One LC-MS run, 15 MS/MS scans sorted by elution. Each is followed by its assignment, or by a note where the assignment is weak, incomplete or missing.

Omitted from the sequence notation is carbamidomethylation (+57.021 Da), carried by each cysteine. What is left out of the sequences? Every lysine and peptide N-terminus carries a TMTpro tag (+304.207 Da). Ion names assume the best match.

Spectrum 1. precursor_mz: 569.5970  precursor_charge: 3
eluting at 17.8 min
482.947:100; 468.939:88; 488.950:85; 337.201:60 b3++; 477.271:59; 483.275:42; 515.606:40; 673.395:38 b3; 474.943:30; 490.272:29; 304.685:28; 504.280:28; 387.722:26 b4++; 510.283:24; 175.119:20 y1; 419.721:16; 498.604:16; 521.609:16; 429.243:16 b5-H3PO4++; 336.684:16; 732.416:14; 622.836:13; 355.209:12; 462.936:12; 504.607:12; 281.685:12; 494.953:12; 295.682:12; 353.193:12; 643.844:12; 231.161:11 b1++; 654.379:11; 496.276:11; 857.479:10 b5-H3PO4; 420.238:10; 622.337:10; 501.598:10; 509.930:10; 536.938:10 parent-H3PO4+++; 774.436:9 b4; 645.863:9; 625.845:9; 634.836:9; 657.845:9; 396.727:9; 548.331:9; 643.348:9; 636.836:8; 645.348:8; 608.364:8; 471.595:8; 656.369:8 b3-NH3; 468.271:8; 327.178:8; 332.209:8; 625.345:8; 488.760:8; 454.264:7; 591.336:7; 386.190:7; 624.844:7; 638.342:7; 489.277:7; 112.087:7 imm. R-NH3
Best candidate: RPDTT(+79.97)APLT(+79.97)DR (80%); else other (20%)

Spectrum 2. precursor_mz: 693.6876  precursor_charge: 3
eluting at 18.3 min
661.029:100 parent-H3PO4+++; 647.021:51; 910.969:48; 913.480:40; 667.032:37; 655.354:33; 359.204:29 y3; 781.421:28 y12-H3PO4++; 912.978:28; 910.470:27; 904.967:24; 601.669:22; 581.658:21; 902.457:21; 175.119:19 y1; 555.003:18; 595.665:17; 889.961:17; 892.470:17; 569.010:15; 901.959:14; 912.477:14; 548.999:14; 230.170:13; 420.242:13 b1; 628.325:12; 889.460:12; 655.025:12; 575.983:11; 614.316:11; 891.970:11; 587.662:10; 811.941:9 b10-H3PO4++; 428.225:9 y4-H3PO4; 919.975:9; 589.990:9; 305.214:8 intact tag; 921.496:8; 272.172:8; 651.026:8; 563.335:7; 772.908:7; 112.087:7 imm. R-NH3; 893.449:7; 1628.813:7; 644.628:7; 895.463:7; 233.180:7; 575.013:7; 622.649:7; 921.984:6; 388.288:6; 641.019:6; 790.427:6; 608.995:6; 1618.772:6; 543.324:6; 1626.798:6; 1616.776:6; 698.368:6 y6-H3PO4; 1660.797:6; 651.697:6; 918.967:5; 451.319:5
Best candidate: DASSGKENRS(+79.97)PSR (85%); else other (15%)
Bond coverage: 3 of 12

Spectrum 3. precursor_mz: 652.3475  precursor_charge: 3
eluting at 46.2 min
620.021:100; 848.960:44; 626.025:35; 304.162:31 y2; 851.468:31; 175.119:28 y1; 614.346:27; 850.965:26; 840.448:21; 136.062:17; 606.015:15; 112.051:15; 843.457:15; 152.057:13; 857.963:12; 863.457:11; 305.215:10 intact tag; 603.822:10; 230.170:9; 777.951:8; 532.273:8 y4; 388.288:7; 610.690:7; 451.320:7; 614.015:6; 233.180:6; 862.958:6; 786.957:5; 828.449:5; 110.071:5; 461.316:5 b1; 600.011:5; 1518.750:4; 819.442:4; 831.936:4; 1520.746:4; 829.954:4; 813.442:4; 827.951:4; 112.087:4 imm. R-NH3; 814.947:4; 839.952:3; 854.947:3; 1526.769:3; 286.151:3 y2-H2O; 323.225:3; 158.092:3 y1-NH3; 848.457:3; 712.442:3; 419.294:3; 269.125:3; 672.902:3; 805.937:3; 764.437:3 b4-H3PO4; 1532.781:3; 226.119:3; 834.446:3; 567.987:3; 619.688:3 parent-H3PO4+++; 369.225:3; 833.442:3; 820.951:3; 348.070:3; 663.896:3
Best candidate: RS(+79.97)FSKEVEER (50%); else RSFS(+79.97)KEVEER (40%)
The peaks do not settle the modification site.

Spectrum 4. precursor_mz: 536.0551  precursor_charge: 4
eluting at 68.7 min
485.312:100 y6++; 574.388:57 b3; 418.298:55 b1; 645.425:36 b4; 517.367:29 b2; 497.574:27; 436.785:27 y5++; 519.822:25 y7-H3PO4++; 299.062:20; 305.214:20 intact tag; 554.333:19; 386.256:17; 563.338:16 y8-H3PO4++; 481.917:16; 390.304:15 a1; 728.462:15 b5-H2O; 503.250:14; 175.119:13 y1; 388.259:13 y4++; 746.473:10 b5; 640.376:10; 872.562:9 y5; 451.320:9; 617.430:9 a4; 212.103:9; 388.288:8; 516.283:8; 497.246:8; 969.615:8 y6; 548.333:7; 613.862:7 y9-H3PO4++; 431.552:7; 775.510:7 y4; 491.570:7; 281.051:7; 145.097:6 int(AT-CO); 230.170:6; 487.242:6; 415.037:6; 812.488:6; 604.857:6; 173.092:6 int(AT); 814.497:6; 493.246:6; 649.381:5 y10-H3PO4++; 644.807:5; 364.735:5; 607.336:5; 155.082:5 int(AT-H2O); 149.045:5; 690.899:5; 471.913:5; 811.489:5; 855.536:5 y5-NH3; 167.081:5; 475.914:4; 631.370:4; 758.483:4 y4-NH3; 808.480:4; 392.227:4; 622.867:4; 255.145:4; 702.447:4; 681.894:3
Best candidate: LVGATATSS(+79.97)PPPKAR (98%)
Bond coverage: 9 of 14

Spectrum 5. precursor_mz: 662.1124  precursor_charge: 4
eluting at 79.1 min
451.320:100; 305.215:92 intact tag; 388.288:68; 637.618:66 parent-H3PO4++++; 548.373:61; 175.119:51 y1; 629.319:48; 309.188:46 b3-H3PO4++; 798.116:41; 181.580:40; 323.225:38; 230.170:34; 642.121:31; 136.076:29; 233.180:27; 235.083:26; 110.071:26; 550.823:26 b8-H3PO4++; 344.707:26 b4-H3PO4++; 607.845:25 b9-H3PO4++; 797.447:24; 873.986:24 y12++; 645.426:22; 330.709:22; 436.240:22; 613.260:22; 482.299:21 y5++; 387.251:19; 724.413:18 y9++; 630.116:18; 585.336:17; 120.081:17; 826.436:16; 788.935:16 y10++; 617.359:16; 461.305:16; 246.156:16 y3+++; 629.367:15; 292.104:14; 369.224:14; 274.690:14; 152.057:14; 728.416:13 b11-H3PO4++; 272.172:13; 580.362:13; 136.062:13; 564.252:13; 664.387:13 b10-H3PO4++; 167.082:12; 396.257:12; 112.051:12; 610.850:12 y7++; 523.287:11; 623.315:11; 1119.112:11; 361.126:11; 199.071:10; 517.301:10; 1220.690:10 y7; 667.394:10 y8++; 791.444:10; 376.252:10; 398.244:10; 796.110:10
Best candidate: RSS(+79.97)AIGIENIQEVQEKR (75%); else RS(+79.97)SAIGIENIQEVQEKR (25%)
The peaks do not settle the modification site.

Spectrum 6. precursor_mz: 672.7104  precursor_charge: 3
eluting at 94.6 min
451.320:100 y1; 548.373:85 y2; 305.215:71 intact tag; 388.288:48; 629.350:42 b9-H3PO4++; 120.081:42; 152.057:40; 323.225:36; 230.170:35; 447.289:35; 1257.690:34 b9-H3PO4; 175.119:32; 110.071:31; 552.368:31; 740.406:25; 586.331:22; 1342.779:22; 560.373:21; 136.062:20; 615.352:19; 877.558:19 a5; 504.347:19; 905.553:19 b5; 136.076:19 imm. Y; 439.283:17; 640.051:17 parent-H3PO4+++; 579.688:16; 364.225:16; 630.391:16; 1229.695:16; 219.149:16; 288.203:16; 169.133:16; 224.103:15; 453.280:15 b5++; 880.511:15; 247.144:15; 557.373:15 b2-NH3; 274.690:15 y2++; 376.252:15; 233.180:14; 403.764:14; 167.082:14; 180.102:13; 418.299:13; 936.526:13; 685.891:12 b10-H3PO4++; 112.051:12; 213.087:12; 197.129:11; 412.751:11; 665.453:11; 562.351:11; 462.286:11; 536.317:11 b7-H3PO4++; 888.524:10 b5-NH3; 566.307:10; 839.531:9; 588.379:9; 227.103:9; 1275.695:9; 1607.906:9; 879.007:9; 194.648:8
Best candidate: RIPYAPS(+79.97)GEIPK (90%)
Bond coverage: 3 of 11

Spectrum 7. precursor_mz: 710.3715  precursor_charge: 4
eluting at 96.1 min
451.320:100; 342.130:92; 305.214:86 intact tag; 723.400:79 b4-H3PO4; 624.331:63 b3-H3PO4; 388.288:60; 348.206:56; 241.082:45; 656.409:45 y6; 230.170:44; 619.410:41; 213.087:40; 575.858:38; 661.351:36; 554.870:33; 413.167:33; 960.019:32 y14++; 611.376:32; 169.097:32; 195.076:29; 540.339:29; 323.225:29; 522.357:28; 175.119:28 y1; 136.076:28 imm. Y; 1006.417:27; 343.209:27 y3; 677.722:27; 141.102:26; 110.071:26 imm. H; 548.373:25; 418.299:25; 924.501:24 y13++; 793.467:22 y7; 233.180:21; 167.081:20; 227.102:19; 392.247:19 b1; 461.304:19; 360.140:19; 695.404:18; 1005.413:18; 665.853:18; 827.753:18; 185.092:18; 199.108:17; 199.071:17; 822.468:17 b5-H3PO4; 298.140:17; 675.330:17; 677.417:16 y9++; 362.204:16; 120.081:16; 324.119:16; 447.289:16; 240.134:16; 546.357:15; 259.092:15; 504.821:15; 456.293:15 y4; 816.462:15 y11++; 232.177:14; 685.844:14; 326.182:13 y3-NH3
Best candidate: SYS(+79.97)VVASEYDKQHSILPAR (98%)
Bond coverage: 10 of 18

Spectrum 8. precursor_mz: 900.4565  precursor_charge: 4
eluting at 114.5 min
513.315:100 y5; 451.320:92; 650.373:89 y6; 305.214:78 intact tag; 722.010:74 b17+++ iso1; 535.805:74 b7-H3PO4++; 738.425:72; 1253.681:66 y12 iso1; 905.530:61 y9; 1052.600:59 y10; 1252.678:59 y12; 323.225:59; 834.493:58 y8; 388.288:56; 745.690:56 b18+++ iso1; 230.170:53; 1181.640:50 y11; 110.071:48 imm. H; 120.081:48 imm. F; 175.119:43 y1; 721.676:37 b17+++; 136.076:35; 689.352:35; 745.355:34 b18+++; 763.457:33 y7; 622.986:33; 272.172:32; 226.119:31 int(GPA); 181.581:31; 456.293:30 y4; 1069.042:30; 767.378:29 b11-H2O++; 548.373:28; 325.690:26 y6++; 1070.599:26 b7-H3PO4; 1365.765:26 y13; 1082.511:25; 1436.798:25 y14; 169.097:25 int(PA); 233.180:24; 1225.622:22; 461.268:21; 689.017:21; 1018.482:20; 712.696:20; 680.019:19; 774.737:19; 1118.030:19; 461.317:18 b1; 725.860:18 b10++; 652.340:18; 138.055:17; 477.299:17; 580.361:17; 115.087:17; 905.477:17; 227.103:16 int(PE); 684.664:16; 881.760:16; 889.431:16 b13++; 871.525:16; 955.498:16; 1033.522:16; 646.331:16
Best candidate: RPAERSS(+79.97)PGQTPEEGAQALAEFAALHGPALR (85%); else RPAERS(+79.97)SPGQTPEEGAQALAEFAALHGPALR (10%)
The peaks do not settle the modification site.
Bond coverage: 15 of 30

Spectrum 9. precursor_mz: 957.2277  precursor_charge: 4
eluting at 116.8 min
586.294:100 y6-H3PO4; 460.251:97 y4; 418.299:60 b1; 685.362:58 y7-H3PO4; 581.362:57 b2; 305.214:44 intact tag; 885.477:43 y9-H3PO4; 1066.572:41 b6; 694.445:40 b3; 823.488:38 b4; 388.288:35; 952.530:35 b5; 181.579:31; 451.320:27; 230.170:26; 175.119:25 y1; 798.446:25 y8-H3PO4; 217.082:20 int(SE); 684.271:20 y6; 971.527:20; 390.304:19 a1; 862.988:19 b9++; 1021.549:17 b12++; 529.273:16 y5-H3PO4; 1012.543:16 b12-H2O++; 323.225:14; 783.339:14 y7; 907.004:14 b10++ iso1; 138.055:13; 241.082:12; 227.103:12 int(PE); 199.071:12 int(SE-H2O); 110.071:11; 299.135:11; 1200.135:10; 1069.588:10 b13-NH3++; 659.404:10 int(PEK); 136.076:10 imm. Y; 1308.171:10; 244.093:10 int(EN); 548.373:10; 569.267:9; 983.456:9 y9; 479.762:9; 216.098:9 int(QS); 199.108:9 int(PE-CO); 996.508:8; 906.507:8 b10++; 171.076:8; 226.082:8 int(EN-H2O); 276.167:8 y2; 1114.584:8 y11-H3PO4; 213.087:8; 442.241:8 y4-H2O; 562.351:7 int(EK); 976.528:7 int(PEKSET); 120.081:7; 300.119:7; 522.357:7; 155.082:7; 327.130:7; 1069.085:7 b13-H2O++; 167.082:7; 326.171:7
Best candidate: IYLEENPEKSETIQDTDTQSLVGS(+79.97)PSTR (98%)
Bond coverage: 15 of 27

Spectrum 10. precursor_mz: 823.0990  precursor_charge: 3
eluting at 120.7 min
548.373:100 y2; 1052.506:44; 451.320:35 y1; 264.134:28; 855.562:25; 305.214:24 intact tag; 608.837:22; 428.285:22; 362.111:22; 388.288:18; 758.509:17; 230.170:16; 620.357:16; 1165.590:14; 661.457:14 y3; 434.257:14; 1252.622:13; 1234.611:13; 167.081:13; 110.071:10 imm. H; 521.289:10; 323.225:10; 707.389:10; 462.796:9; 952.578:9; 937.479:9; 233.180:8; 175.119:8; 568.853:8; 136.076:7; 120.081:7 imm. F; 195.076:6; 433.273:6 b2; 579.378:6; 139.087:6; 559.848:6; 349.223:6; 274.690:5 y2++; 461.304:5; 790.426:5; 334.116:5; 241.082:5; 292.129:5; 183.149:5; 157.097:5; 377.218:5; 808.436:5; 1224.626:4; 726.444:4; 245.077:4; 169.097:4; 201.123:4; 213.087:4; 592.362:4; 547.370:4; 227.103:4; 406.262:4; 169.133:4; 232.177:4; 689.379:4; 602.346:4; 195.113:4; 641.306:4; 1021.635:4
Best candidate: GAPPSS(+79.97)NIEDFHGLLPK (45%); else GAPPS(+79.97)SNIEDFHGLLPK (45%)
The peaks do not settle the modification site.

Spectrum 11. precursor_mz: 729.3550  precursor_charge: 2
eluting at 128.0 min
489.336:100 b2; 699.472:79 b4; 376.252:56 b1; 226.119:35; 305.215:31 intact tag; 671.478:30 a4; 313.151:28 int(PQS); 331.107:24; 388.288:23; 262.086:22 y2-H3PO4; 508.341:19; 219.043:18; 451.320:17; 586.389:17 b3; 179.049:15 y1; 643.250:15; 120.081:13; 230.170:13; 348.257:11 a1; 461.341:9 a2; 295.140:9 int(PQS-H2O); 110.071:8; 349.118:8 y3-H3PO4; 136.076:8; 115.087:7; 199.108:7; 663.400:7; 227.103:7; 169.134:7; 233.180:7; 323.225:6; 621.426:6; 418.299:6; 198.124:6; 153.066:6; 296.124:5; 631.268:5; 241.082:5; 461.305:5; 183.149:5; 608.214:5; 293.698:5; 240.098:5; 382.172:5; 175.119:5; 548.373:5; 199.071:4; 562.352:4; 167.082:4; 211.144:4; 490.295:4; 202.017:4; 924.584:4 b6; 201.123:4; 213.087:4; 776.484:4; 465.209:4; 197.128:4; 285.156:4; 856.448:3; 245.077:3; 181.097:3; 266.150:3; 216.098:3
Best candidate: ALPLPQSST(+79.97)C (75%); else ALPLPQSS(+79.97)TC (15%); else ALPLPQS(+79.97)STC (5%)
The peaks do not settle the modification site.

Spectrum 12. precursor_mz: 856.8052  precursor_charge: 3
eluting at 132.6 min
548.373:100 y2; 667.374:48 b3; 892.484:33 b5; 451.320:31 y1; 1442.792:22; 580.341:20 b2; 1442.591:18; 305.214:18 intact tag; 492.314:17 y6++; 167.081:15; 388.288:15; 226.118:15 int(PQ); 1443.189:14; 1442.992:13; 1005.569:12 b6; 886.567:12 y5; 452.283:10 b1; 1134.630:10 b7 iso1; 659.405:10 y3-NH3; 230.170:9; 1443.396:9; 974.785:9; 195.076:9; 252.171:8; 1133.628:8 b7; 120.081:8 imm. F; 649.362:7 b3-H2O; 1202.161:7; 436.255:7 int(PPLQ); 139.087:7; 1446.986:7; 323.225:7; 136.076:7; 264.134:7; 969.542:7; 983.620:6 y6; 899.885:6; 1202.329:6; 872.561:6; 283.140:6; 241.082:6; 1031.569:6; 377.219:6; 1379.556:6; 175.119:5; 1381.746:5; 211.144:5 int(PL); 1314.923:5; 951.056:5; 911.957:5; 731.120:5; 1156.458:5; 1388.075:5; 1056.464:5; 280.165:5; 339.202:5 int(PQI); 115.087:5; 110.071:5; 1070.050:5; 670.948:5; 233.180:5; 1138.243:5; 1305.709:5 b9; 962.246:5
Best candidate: FQSPQIQATIS(+79.97)PPLQPK (95%)
Bond coverage: 11 of 16

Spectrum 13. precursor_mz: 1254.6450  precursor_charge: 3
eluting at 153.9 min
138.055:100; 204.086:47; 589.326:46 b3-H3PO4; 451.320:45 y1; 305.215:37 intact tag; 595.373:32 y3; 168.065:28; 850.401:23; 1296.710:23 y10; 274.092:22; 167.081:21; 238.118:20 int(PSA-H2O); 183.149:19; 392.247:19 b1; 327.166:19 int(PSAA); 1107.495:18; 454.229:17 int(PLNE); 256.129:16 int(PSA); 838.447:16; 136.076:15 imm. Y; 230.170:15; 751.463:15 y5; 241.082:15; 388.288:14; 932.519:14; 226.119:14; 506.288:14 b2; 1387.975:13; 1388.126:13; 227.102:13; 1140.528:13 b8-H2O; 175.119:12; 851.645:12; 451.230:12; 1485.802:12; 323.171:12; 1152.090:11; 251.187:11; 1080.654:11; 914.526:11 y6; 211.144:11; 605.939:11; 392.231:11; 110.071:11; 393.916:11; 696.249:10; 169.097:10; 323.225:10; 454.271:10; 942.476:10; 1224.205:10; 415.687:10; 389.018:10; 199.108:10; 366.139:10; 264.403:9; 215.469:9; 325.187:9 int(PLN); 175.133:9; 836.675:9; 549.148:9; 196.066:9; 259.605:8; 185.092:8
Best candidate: SNT(+79.97)PTSSVPSAAVTPLNESLQPLGDYGVGSK (70%); else SNTPTS(+79.97)SVPSAAVTPLNESLQPLGDYGVGSK (10%); else SNTPT(+79.97)SSVPSAAVTPLNESLQPLGDYGVGSK (5%); else other (15%)
The peaks do not settle the modification site.

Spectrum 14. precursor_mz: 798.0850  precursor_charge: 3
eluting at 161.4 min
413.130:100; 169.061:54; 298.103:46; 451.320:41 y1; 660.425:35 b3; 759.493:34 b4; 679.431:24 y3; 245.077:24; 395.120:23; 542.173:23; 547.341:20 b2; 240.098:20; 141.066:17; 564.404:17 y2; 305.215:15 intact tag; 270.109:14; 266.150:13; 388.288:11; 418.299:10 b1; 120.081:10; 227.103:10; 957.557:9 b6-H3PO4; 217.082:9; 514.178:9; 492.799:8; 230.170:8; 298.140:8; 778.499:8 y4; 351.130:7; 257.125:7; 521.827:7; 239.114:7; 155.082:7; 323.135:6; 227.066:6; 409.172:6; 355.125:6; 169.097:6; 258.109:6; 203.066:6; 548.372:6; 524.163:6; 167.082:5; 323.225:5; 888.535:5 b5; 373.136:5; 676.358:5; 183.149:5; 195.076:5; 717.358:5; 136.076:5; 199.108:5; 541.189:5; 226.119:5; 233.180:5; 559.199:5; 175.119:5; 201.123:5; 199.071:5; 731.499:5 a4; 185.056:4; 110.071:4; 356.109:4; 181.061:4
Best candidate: LELVES(+79.97)LDSDEVDLK (75%); else LELVESLDS(+79.97)DEVDLK (20%)
The peaks do not settle the modification site.

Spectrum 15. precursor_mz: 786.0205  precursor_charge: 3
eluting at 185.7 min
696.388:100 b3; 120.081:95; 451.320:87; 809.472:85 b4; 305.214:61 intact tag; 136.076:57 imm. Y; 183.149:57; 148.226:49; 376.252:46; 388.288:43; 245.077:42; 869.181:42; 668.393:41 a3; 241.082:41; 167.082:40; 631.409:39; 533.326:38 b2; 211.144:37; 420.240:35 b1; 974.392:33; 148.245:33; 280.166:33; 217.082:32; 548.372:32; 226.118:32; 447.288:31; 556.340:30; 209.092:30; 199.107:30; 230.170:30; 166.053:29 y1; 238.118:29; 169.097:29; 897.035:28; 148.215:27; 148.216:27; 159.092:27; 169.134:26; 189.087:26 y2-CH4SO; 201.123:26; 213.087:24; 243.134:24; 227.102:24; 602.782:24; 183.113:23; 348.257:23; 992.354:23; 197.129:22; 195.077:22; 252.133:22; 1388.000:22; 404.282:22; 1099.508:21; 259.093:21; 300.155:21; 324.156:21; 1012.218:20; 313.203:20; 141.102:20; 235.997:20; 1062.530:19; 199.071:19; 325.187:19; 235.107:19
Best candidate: DLYLPLS(+79.97)LDDSDSLGDSM(+15.99) (35%); else DLYLPLSLDDSDS(+79.97)LGDSM(+15.99) (20%); else DLYLPLSLDDSDSLGDS(+79.97)M(+15.99) (20%); else DLYLPLSLDDS(+79.97)DSLGDSM(+15.99) (10%)
The peaks do not settle the modification site.

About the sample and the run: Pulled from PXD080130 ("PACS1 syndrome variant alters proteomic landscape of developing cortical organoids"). Origin (species): Homo sapiens. Sample details: material: cortical organoids. Protease: trypsin. The fragmentation method was HCD, and the measurements were made on Orbitrap Fusion Lumos.